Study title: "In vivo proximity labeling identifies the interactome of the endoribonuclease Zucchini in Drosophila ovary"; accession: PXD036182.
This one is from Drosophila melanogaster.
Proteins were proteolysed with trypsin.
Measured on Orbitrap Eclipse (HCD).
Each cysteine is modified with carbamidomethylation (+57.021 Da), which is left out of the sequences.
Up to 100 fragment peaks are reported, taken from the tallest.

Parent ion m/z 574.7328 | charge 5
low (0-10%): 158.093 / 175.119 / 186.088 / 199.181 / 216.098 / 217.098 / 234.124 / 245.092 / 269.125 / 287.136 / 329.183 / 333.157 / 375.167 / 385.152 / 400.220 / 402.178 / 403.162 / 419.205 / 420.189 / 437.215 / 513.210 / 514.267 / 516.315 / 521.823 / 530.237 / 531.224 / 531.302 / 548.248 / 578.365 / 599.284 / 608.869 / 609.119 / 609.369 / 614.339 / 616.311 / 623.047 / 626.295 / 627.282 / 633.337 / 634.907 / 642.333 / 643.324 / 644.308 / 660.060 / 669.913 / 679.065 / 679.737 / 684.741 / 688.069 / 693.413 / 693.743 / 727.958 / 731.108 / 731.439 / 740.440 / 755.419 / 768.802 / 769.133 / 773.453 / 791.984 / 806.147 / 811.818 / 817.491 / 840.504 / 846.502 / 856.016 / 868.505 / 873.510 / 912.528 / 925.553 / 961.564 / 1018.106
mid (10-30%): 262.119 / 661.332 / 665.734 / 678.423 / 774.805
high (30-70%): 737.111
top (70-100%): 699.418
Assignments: y1+ +R 175.119, y4+ +LVE 516.315, y6+ +KE 773.453, y8++ +IR 521.823, y9++ +L 578.365, y10++ +L 634.907, y11++ +S 678.423, y12++ +V 727.958, y13++ +Q 791.984, y14++ +Q 856.016, y15+++ +R 623.047, y16+++ +Q 665.734, y17+++ +T 699.418, y18+++ +I 737.111, y19+++ +L 774.805, y20+++ +Q 817.491, y21+++ +S 846.502, b2+ +FN 262.119, b3+ +A 333.157, b4+ +S 420.189, b5+ +Q 548.248, b6+ +L 661.332, y1-NH3+ 158.093, y2-NH3+ 287.136, y7-NH3+ 912.528, y11-NH3++ 669.913, y15-NH3++ 925.553, b2-NH3+ 245.092, b4-H2O+ 402.178, b4-NH3+ 403.162, b5-H2O+ 530.237, b5-NH3+ 531.224, b6-H2O+ 643.324, b6-NH3+ 644.308, a2+ 234.124, a6+ 633.337, NA internal 186.088, SQ internal 216.098, SQL internal 329.183, ASQL internal 400.220
Call: FNASQLITQRQQVSLLIRKELVER
Conf.: near certain
PTMs: none
Monoisotopic mass: 2868.6298 Da
Precursor mass error: -0.7 ppm
Matched intensity: 78%
Bonds covered: 18 of 23
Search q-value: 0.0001
Organism: Drosophila melanogaster
Order taken from the database: F1-N2, I17-R18, K19-E20, L21-E23